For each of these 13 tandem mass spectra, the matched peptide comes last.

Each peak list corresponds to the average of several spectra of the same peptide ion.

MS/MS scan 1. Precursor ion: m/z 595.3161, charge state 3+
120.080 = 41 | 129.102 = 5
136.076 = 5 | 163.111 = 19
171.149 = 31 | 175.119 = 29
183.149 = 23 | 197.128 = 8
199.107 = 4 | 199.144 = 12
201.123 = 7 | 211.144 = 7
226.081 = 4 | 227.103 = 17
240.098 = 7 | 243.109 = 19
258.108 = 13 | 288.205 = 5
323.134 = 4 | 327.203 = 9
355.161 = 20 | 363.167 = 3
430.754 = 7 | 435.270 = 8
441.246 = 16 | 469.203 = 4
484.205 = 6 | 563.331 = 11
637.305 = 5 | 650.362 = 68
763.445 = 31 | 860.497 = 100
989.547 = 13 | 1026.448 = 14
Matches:
#1 VVQNPEQEPLSQFLR | very strong
Theoretical neutral mass: 1782.9264 Da; Intensity explained: 89%; Backbone bonds with an ion: 11 of 14
Fragment annotation: 120.080 F immonium; 171.149 a2; 175.119 y1; 183.149 int PL-CO; 199.107 int PE-CO; 199.144 b2; 201.123 int LS; 211.144 int PL; 227.103 int PE; 240.098 int EQ-H2O; 243.109 int QN; 258.108 int EQ; 288.205 y2; 327.203 b3; 355.161 int PEQ; 363.167 int SQF; 430.754 y7^2; 435.270 y3; 441.246 b4; 469.203 int QNPE; 484.205 int PEQE; 563.331 y4; 650.362 y5; 763.445 y6; 860.497 y7; 989.547 y8

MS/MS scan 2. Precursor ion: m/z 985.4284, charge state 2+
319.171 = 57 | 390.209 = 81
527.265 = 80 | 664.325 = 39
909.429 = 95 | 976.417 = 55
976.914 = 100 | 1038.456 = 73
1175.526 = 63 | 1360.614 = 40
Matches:
#1 GQSSSYGQHESASHHASGR | strong
Theoretical neutral mass: 1968.8423 Da; Intensity explained: 100%; Backbone bonds with an ion: 8 of 18
Fragment annotation: 319.171 y3; 390.209 y4; 527.265 y5; 664.325 y6; 909.429 y9; 976.417 prec-H2O^2; 976.914 prec-NH3^2; 1038.456 y10; 1175.526 y11; 1360.614 y13

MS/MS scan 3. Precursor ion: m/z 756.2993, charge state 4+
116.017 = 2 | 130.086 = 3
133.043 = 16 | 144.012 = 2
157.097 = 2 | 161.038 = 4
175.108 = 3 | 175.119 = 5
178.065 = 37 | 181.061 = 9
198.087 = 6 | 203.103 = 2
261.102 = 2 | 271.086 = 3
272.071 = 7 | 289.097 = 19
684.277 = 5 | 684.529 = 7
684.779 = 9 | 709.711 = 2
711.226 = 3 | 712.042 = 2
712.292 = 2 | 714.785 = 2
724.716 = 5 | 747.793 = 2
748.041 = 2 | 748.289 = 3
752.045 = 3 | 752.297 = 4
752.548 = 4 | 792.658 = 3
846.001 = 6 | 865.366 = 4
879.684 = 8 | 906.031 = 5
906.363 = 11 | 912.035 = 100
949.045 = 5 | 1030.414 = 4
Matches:
#1 C(cam)QPTC(cam)C(cam)RPSC(cam)SISSC(cam)C(cam)RPSC(cam)C(cam)VSR | strong
Theoretical neutral mass: 3021.1683 Da; Intensity explained: 64%; Backbone bonds with an ion: 9 of 23
Fragment annotation: 133.043 a1; 175.119 y1; 261.102 a2; 271.086 b2-H2O; 272.071 b2-NH3; 289.097 b2; 684.277 y22^4; 684.529 y22^4 isotope; 684.779 y22^4 2nd isotope; 714.785 y11^2; 752.045 prec-NH3^4; 752.297 b18^3; 792.658 y19^3; 846.001 y20^3; 865.366 y7; 879.684 y21^3; 912.035 y22^3; 1030.414 y17^2

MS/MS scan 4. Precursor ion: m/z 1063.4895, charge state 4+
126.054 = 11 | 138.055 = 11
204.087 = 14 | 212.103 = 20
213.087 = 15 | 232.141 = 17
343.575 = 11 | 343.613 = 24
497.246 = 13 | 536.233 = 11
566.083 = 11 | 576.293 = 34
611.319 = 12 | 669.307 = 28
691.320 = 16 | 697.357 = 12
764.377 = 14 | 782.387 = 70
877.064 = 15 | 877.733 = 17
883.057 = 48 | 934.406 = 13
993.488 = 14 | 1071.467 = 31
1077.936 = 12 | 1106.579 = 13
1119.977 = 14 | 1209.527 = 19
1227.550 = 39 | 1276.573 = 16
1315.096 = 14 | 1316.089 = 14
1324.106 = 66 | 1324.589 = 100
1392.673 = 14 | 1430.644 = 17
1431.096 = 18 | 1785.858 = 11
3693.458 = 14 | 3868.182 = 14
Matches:
#1 LMTHDALPNLSQAPDPPTLSGAEC(cam)YAC(cam)IGVHQDDC(cam)AIGR | strong
Theoretical neutral mass: 4249.9289 Da; Intensity explained: 72%; Backbone bonds with an ion: 13 of 38
Fragment annotation: 212.103 int PN; 213.087 int PD; 232.141 y2; 497.246 b9^2; 536.233 y9^2; 576.293 y5; 611.319 int PNLSQA; 669.307 b6; 691.320 y6; 764.377 b7-H2O; 782.387 b7; 883.057 y24^3; 934.406 y8; 993.488 b9; 1071.467 y9; 1106.579 b10; 1119.977 y20^2; 1209.527 y11-H2O; 1227.550 y11; 1315.096 y24-H2O^2; 1324.106 y24^2; 1324.589 y24^2 isotope; 1392.673 b13

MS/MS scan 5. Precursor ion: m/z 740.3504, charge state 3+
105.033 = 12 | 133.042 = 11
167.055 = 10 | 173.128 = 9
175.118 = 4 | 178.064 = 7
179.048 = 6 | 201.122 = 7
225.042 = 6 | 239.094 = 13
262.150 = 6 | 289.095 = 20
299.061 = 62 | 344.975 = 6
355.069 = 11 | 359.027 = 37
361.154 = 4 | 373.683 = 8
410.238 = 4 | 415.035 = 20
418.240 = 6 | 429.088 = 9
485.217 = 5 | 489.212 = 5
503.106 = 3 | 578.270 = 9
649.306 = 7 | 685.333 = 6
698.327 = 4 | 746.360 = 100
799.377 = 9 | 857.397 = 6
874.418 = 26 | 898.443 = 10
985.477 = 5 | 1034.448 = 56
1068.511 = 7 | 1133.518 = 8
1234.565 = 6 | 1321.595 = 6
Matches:
#1 TVC(cam)QPVGGVSTVC(cam)QPAC(cam)GVSR | very strong
Theoretical neutral mass: 2218.0293 Da; Intensity explained: 63%; Backbone bonds with an ion: 16 of 20
Fragment annotation: 133.042 C(cam) immonium; 173.128 a2; 175.118 y1; 201.122 b2; 262.150 y2; 289.095 int C(cam)Q; 361.154 b3; 373.683 y7^2; 410.238 int PVGGV; 418.240 y4; 485.217 int VC(cam)QP; 489.212 b4; 578.270 y5; 649.306 y6; 685.333 b6; 746.360 y7; 799.377 b8; 857.397 y8-NH3; 874.418 y8; 898.443 b9; 985.477 b10; 1034.448 y9; 1068.511 b11-H2O; 1133.518 y10; 1234.565 y11; 1321.595 y12

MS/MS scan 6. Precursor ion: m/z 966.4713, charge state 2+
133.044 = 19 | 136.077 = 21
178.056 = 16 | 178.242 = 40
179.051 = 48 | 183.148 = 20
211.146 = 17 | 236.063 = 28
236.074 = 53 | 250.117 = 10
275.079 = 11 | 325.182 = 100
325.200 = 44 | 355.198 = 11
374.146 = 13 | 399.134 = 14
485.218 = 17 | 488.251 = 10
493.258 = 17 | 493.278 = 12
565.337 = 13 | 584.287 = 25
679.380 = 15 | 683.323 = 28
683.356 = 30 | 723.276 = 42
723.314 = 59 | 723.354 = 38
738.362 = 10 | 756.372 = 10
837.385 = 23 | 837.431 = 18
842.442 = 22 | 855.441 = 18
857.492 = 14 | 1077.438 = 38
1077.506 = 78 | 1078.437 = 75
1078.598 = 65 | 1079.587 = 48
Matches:
#1 ATPLNC(cam)VVPLGSPLNYGC(cam) | strong
Theoretical neutral mass: 1930.9281 Da; Intensity explained: 43%; Backbone bonds with an ion: 5 of 17
Fragment annotation: 133.044 C(cam) immonium; 136.077 Y immonium; 179.051 y1; 325.182 int PLN; 355.198 int PLGS; 374.146 int NC(cam)V; 399.134 y3; 485.218 int PLNC(cam); 488.251 int PLNY; 565.337 int PLGSPL; 584.287 int PLNC(cam)V; 683.356 int PLNC(cam)VV; 723.314 y6; 738.362 b7-H2O; 756.372 b7; 837.431 b8-H2O; 855.441 b8; 1077.506 y10

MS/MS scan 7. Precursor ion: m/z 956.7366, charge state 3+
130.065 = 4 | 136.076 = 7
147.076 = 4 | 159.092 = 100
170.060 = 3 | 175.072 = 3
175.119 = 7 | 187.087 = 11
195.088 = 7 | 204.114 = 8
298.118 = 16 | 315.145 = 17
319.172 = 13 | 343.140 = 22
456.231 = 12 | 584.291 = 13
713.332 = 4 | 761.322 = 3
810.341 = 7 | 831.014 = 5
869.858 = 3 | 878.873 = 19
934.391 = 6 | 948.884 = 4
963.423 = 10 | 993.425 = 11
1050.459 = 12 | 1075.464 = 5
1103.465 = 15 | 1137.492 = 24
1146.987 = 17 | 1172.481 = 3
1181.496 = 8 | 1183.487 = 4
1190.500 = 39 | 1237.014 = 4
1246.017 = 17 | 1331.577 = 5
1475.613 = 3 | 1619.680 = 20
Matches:
#1 SSWQSSGYTQHGSGSGHSSSYEQHGSR | very strong
Theoretical neutral mass: 2867.1880 Da; Intensity explained: 85%; Backbone bonds with an ion: 17 of 26
Fragment annotation: 136.076 Y immonium; 147.076 a2; 159.092 W immonium; 175.072 b2; 175.119 y1; 195.088 int HG; 315.145 int WQ; 319.172 y3; 343.140 b3-H2O; 456.231 y4; 584.291 y5; 713.332 y6; 810.341 y16^2; 878.873 y17^2; 934.391 y18-NH3^2; 963.423 y8; 993.425 y19^2; 1050.459 y9; 1103.465 y21^2; 1137.492 y10; 1146.987 y22^2; 1181.496 y23-H2O^2; 1190.500 y23^2; 1246.017 y24-NH3^2; 1331.577 y12; 1475.613 y14; 1619.680 y16

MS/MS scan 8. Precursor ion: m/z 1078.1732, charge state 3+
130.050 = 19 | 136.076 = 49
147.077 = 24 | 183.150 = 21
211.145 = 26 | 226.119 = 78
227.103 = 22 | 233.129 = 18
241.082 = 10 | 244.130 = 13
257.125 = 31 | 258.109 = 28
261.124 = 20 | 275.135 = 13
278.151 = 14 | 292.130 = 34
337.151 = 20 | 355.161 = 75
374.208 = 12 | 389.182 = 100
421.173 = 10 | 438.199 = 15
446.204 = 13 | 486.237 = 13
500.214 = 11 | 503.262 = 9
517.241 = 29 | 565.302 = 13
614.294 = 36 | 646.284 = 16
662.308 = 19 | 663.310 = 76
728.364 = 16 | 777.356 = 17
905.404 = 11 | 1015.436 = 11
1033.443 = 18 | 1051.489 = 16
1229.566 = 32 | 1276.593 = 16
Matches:
#1 FGYGYGPYQPVPEQPLYPQPYQPQYQQ | strong
Theoretical neutral mass: 3231.4978 Da; Intensity explained: 70%; Backbone bonds with an ion: 8 of 26
Fragment annotation: 130.050 y1-NH3; 136.076 Y immonium; 147.077 y1; 257.125 y2-H2O; 258.109 y2-NH3; 275.135 y2; 337.151 int PEQ-H2O; 355.161 int PEQ; 374.208 int PLY; 389.182 int PYQ; 421.173 y3-NH3; 438.199 y3; 446.204 int GPYQ; 486.237 int PYQP; 517.241 int QPYQ; 565.302 int PEQPL; 614.294 int PQPYQ; 646.284 y5-NH3; 663.310 y5; 728.364 int PEQPLY; 777.356 int PYQPQY; 1015.436 b9-H2O; 1033.443 b9; 1051.489 y8; 1229.566 b11; 1276.593 y10

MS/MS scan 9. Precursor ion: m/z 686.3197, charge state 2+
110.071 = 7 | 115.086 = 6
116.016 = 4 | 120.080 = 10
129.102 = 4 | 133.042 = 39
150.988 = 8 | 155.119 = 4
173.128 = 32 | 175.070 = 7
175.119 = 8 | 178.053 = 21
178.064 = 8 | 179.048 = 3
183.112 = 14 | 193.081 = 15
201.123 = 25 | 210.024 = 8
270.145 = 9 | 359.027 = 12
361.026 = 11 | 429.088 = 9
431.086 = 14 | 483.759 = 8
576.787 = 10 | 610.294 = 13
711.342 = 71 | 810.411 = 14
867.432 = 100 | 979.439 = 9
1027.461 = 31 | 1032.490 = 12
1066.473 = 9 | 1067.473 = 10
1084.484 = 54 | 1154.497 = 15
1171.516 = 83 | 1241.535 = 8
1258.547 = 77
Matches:
#1 ISSGC(cam)GVTRNFSS | very strong
Theoretical neutral mass: 1370.6249 Da; Intensity explained: 80%; Backbone bonds with an ion: 10 of 12
Fragment annotation: 120.080 F immonium; 133.042 C(cam) immonium; 173.128 a2; 175.070 y2-H2O; 183.112 b2-H2O; 193.081 y2; 201.123 b2; 270.145 b3-H2O; 610.294 y5; 711.342 y6; 810.411 y7; 867.432 y8; 1027.461 y9; 1032.490 b10; 1066.473 y10-H2O; 1067.473 y10-H2O isotope; 1084.484 y10; 1154.497 y11-NH3; 1171.516 y11; 1258.547 y12

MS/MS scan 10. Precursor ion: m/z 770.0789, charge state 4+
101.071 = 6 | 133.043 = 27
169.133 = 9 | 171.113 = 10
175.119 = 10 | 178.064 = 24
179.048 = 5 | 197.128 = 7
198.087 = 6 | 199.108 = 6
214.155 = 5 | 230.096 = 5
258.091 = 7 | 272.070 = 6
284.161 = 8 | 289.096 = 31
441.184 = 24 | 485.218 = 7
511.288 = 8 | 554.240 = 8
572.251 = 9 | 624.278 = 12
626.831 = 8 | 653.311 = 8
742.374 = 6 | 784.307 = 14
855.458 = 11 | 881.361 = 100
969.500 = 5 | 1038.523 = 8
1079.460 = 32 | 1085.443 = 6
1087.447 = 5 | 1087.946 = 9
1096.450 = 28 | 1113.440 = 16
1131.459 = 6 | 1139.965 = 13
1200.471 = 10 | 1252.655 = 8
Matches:
#1 C(cam)QPVSVQSPC(cam)C(cam)RPPC(cam)GQPTPC(cam)STTC(cam)R | strong
Theoretical neutral mass: 3076.2864 Da; Intensity explained: 78%; Backbone bonds with an ion: 10 of 25
Fragment annotation: 101.071 Q immonium; 133.043 a1; 169.133 int PV-CO; 171.113 int PT-CO; 175.119 y1; 197.128 int PV; 199.108 int PT; 230.096 int PC(cam)-CO; 258.091 int PC(cam); 272.070 b2-NH3; 284.161 int PVS; 289.096 b2; 441.184 y7^2; 485.218 b4; 511.288 int PVSVQ; 554.240 b5-H2O; 572.251 b5; 624.278 y5; 653.311 b6-H2O; 784.307 y6; 881.361 y7; 1079.460 y9; 1087.447 y18-H2O^2; 1087.946 y18-NH3^2; 1096.450 y18^2; 1131.459 y19-NH3^2; 1139.965 y19^2

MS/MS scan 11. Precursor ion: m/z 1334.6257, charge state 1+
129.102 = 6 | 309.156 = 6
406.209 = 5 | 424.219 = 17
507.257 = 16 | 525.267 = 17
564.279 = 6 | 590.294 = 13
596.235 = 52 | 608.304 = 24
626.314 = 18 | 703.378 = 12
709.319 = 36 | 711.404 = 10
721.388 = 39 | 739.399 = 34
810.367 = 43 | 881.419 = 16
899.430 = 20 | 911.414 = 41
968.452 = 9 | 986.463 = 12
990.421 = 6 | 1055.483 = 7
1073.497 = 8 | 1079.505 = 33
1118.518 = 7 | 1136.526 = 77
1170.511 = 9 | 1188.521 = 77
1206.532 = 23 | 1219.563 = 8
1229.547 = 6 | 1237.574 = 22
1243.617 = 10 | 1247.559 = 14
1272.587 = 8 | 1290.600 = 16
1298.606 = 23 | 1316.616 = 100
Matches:
#1 PTGPATTIC(cam)SSDK | very strong
Theoretical neutral mass: 1333.6184 Da; Intensity explained: 84%; Backbone bonds with an ion: 11 of 12
Fragment annotation: 129.102 y1-H2O; 424.219 b5; 507.257 b6-H2O; 525.267 b6; 596.235 y5; 608.304 b7-H2O; 626.314 b7; 709.319 y6; 711.404 a8; 721.388 b8-H2O; 739.399 b8; 810.367 y7; 881.419 b9-H2O; 899.430 b9; 911.414 y8; 968.452 b10-H2O; 986.463 b10; 1055.483 b11-H2O; 1073.497 b11; 1079.505 y10; 1118.518 y11-H2O; 1136.526 y11; 1170.511 b12-H2O; 1188.521 b12; 1219.563 y12-H2O; 1237.574 y12; 1316.616 prec-H2O

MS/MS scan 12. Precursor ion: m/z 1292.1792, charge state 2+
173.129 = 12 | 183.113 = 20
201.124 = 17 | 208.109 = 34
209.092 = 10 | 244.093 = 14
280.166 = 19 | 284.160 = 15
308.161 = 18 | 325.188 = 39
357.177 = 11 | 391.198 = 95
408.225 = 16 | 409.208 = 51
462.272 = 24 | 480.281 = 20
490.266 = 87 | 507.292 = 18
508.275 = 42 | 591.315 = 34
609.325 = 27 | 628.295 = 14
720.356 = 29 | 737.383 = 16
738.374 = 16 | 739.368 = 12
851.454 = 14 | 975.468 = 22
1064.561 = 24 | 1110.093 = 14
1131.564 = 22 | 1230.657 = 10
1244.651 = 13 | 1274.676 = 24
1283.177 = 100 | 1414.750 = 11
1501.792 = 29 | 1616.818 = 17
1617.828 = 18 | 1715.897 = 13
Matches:
#1 QPVTVTELVDSGILRPSTVNELES | strong
Theoretical neutral mass: 2582.3439 Da; Intensity explained: 67%; Backbone bonds with an ion: 8 of 23
Fragment annotation: 173.129 int VT-CO; 183.113 int VT-H2O; 201.124 int VT; 208.109 b2-H2O; 209.092 b2-NH3; 244.093 int NE; 308.161 b3-NH3; 325.188 b3; 357.177 int NEL; 408.225 b4-H2O; 409.208 b4-NH3; 507.292 b5-H2O; 508.275 b5-NH3; 609.325 b6-NH3; 628.295 int PSTVNE; 737.383 b7-H2O; 738.374 b7-NH3; 739.368 b7-NH3 isotope; 851.454 b8-NH3; 975.468 y9; 1064.561 b10-H2O; 1110.093 b21-NH3^2; 1131.564 y10; 1230.657 b23-H2O^2; 1244.651 y11; 1283.177 prec-H2O^2; 1414.750 y13; 1501.792 y14; 1616.818 y15; 1617.828 y15 isotope; 1715.897 y16

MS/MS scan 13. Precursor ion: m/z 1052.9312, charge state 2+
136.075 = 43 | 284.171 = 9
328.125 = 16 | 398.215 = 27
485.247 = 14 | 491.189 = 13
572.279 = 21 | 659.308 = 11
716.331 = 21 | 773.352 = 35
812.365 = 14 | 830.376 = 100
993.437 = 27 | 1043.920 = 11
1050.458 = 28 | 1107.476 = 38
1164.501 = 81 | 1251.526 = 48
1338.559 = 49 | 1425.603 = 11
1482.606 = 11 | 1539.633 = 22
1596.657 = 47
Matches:
#1 YGGGSSGGGSSSGGGYGGGSSSGGHK | very strong
Theoretical neutral mass: 2103.8478 Da; Intensity explained: 98%; Backbone bonds with an ion: 18 of 25
Fragment annotation: 136.075 Y immonium; 284.171 y2; 398.215 y4; 485.247 y5; 491.189 b6-H2O; 572.279 y6; 659.308 y7; 716.331 y8; 773.352 y9; 812.365 y10-H2O; 830.376 y10; 993.437 y11; 1043.920 prec-H2O^2; 1050.458 y12; 1107.476 y13; 1164.501 y14; 1251.526 y15; 1338.559 y16; 1425.603 y17; 1482.606 y18; 1539.633 y19; 1596.657 y20

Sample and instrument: The sample was sourced from Homo sapiens. MS/MS fragmentation: HCD.